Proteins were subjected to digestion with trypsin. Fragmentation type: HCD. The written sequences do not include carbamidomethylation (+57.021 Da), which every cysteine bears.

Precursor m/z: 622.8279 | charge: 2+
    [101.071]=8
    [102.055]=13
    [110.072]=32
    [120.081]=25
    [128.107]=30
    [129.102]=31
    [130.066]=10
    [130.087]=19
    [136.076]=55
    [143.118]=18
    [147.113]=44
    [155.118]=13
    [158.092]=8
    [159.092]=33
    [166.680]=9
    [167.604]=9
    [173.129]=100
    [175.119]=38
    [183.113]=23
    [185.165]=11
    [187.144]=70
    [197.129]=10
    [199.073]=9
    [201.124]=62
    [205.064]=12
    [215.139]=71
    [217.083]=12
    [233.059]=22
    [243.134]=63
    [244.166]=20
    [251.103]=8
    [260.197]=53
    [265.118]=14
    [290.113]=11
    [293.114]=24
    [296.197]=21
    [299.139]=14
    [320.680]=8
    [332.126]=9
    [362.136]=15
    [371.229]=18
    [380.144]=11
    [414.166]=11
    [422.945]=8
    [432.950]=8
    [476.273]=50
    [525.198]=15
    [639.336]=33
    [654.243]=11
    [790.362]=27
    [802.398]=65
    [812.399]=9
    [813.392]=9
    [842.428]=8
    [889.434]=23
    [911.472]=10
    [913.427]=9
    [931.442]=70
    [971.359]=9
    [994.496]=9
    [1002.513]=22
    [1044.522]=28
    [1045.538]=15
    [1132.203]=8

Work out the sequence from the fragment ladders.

A neutral mass of 1243.641 Da follows from the precursor at m/z 622.8279 with charge 2+.

Reading from the C-terminal end, the y series starts at water plus a proton (19.018):
y1 147.113: +128.095 = K
y2 260.197: +113.084 = L/I
y4 476.273: +216.076 = a gap that could be D + T, or E + S
y5 639.336: +163.063 = Y
y6 802.398: +163.062 = Y
y7 931.442: +129.044 = E
y8 1044.522: +113.080 = L/I
From the last y ion up to MH+: 200.13 = a gap that could be L/I + S, or T + V

Sequence with mass gaps: [200.13 Da]LEYY[216.076 Da]LK. Each L may be isoleucine.

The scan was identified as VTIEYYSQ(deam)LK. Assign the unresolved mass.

200.13: VT, 200.116 by calculation
216.076: SQ(deam), 216.075 by calculation
Its calculated mass is 1243.634 Da, and the precursor gives 1243.641.

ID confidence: 0.99
Identified fragments:
147.113,y1
260.197,y2
476.273,y4
639.336,y5
802.398,y6
931.442,y7
1044.522,y8
201.124,b2
129.102,y1-H2O
130.087,y1-NH3
371.229,y3-H2O
913.427,y7-H2O
183.113,b2-H2O
296.197,b3-H2O
173.129,a2
187.144,internal-TI-CO
197.129,internal-TI-H2O
199.073,internal-SQ(deam)-H2O
215.139,internal-TI
217.083,internal-SQ(deam)
243.134,internal-IE
251.103,internal-YS
265.118,internal-EY-CO
293.114,internal-EY
362.136,internal-YSQ(deam)-H2O
380.144,internal-YSQ(deam)
414.166,internal-YYS
102.055,immonium E
136.076,immonium Y